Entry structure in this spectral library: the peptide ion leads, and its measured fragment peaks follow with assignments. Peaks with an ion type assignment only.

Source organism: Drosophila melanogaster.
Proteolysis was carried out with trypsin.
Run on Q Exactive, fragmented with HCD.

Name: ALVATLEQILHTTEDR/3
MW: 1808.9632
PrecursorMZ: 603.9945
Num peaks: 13
101.071 24 imm. Q
102.055 18 imm. E
110.072 38 imm. H
157.133 100 a2
175.119 49 y1
185.128 93 b2
284.196 22 b3
371.191 14 internal LEQ
728.372 22 y12^2
758.339 59 y6
763.893 21 y13^2
871.425 56 y7
984.510 26 y8
Conf.: very high

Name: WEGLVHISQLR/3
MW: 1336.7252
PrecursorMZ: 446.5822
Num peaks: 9
102.055 11 imm. E
110.072 100 imm. H
159.092 65 imm. W
175.119 38 y1
288.203 77 y2
377.221 32 y6^2
503.293 45 y4
616.377 47 y5
753.435 36 y6
Conf.: very high

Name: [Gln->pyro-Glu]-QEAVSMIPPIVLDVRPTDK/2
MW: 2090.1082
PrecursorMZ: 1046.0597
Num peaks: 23
129.102 5 y1-18
183.149 6 internal IP-28
201.123 5 internal LD-28
211.144 6 internal IP
219.079 5 internal SM
229.119 5 internal LD
312.119 13 b3
328.186 10 internal VLD
383.192 30 a4
407.265 5 internal PPIV
411.186 56 b4
480.208 73 b5-18
498.218 40 b5
611.249 23 b6-18
626.865 7 y11^2
635.376 9 internal PPIVLD
675.392 62 y12^2
715.409 30 y6
943.526 7 y8
1042.594 7 y9
1252.727 10 y11
1349.779 100 y12
1462.865 5 y13
Conf.: very high